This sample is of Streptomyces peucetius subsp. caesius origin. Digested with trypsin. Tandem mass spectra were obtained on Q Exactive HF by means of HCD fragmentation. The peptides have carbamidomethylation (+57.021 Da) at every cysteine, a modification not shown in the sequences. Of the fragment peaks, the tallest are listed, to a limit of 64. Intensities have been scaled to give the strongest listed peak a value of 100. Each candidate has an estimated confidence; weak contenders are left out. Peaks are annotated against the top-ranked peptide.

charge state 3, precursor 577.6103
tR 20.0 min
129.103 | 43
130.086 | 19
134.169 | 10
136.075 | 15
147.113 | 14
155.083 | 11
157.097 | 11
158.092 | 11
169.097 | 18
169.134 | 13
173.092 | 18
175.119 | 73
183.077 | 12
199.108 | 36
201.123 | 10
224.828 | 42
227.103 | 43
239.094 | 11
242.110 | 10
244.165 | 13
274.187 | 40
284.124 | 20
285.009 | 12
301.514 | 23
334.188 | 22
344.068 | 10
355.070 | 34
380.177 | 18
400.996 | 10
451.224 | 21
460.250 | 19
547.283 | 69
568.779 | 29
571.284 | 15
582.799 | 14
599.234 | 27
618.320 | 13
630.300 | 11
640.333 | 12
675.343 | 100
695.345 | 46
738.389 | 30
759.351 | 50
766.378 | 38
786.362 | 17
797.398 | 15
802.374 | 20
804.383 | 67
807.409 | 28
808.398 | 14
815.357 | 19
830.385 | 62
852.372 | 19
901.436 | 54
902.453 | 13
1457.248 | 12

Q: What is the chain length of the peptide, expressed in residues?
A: 17 amino acid residues.

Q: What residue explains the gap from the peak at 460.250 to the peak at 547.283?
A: Peak-to-peak difference 87.033; matches serine (S), residue mass 87.032.

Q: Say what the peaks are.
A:
m/z 175.119: y1
m/z 274.187: y2
m/z 460.250: y4
m/z 547.283: y5
m/z 618.320: y6
m/z 675.343: y7
m/z 804.383: y8
m/z 901.436: y9
m/z 451.224: y9^2
m/z 630.300: b6
m/z 759.351: b7
m/z 380.177: b7^2
m/z 830.385: b8
m/z 158.092: y1-NH3
m/z 786.362: y8-H2O
m/z 695.345: b7-CH4SO
m/z 169.097: int PA
m/z 199.108: int PE-CO
m/z 227.103: int PE
m/z 284.124: int PEG

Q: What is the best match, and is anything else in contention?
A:
- TM(ox)RPAGEAPEGASGEVR, near certain